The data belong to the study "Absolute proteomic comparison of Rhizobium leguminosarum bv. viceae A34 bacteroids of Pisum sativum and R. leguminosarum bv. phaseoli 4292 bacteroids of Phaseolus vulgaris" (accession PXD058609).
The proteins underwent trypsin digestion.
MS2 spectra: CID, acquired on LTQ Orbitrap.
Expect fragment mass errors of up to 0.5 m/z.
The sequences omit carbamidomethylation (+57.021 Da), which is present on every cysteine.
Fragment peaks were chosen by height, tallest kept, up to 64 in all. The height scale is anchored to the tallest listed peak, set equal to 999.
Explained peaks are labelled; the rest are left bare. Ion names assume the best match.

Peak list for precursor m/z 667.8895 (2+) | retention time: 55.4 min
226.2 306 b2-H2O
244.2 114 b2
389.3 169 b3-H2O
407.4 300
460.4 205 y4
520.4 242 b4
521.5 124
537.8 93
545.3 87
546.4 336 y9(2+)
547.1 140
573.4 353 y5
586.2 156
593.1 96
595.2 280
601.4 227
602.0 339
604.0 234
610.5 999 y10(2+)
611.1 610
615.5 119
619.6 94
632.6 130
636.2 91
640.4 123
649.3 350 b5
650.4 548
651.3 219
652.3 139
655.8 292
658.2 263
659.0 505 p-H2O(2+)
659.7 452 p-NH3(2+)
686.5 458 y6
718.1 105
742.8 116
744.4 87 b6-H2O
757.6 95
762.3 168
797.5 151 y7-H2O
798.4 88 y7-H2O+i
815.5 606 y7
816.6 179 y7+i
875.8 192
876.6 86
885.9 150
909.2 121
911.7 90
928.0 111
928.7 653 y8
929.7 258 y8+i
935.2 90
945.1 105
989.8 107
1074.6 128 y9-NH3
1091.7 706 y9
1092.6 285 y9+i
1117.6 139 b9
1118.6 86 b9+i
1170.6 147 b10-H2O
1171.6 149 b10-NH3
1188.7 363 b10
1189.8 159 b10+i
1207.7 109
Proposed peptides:
1. DKYLELLNKAK, confident
Mods: none; Molecular formula: C61H103N15O18; Error: +2.9 ppm; Share of listed intensity explained: 58%; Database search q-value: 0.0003; Stretches of unproven order: N8-K9